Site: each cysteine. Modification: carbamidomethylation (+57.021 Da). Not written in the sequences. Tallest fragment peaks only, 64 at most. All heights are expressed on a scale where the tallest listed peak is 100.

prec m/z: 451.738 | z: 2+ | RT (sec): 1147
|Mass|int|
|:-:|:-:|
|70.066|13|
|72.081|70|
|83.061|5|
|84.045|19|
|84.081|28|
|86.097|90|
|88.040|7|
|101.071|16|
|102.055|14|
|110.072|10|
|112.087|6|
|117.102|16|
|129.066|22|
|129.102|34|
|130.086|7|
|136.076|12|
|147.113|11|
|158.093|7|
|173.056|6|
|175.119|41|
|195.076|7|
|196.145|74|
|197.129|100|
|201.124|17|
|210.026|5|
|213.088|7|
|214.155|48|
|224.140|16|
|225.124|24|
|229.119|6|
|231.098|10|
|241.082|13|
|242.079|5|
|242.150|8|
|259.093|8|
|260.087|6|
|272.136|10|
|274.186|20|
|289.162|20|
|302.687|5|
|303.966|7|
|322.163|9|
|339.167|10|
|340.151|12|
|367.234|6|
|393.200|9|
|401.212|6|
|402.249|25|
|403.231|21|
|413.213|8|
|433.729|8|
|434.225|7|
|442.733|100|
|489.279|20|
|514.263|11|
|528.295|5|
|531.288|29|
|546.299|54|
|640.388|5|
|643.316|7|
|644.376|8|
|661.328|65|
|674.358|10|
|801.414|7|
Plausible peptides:
1. QIDGSLNR 99%
Mods: none
Explained intensity: 51%
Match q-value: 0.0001
Protein match: Phosphorylase b kinase regulatory subunit beta (Phkb, Q7TSH2)
Location: 921-928
Organism: Mus musculus
Peak assignments: 84.05 immonium Q-NH3 | 86.10 immonium L/I | 88.04 immonium D | 101.07 a1 | 112.09 immonium R-NH3 | 158.09 y1-NH3 | 173.06 int. DG | 175.12 y1 | 201.12 int. SL | 214.16 a2 | 224.14 b2-H2O | 225.12 b2-NH3 | 229.12 int. ID | 242.08 int. DGS-H2O | 242.15 b2 | 260.09 int. DGS | 272.14 y2-NH3 | 289.16 y2 | 322.16 y6-H2O 2+ | 339.17 b3-H2O | 340.15 b3-NH3 | 402.25 y3 | 442.73 p-H2O 2+ | 489.28 y4 | 528.30 y5-H2O | 546.30 y5 | 643.32 y6-H2O | 661.33 y6

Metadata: Material from Mus musculus was analysed. The study examines brain proteome changes in a creatine transporter (Slc6a8) knockout mouse model of creatine transporter deficiency and the effect of intranasal dodecyl creatine ester treatment. Label-free proteomics was done on cortex, hippocampus, cerebellum, brain stem and muscle from wild-type, vehicle-treated knockout and treated knockout mice (8 per group). This run set holds vehicle-treated knockout and wild-type mice. The peptides come from proteins digested with trypsin. The measurements used Q Exactive HF as the mass spectrometer and HCD for fragmentation.